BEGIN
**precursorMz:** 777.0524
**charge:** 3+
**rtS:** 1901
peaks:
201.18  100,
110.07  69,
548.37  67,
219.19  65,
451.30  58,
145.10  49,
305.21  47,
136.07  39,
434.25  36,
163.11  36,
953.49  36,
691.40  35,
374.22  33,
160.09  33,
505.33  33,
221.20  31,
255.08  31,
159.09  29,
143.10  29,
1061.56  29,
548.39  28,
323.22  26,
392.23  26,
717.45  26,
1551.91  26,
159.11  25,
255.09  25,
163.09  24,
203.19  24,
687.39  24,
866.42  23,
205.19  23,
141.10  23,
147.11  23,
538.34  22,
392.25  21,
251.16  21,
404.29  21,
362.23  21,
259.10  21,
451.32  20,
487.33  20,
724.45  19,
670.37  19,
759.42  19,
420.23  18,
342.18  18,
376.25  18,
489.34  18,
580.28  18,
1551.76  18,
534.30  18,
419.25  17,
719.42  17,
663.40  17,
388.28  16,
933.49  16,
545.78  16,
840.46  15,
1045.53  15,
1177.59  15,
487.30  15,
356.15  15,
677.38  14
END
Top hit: [iTRAQ8plex]-SIWFN[Deamidated]HSMGWDDPK[iTRAQ8plex]
Estimated confidence: probable, 95%
PTMs: an iTRAQ 8-plex tag on the N-terminus, deamidation on N5 and an iTRAQ 8-plex tag on K14; Molecular formula: C93[13C]14H153N25[15N]2O29S; Precursor error: -4.5 ppm; Explained intensity: 24%; Cleavages seen: 9 of 13; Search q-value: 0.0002
What each peak is: {"110.07": "Imm-H", "548.37": "y2", "305.21": "intact tag", "953.49": "b5", "691.40": "b3", "505.33": "b2", "159.09": "Imm-W", "451.32": "y1", "487.33": "b2-H2O", "1551.76": "b10", "663.40": "y3", "545.78": "b6^2", "1177.59": "b7"}

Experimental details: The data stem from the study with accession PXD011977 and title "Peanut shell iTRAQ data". The sample was obtained from Arachis hypogaea. iTRAQ-labelled peptides pooled, fractionated by high-pH (pH 9.8) reversed-phase HPLC on a Prominence system, fractions analysed on a TripleTOF 5600. Recorded for this sample: run type: fraction series; material: shell; extract: high-pH reversed-phase peptide fraction; itraq channels: mixed treatment conditions. Enzyme: trypsin. The measurements were made on TripleTOF 5600.